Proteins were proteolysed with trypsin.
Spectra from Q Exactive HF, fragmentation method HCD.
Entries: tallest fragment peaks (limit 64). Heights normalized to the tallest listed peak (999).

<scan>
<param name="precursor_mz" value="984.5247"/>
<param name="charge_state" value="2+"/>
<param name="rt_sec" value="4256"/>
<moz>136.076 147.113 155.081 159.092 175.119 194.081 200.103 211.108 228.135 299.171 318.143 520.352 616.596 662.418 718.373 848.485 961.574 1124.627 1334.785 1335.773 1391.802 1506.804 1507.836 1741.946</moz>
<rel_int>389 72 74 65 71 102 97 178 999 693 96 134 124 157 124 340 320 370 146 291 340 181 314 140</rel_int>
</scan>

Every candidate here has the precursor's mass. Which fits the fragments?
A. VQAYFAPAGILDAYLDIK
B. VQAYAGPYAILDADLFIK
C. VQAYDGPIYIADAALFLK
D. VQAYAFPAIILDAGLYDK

Option C. Count of matched b and y ions: 4 for A, 5 for B, 11 for C and 4 for D.

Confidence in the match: 99%
Assigned peaks: 136.076 [immonium Y] | 147.113 [y1] | 155.081 [internal GP] | 200.103 [internal QA] | 211.108 [b2-NH3] | 228.135 [b2] | 299.171 [b3] | 520.352 [y4] | 662.418 [y6] | 848.485 [y8] | 961.574 [y9] | 1124.627 [y10] | 1334.785 [y12] | 1391.802 [y13] | 1506.804 [y14]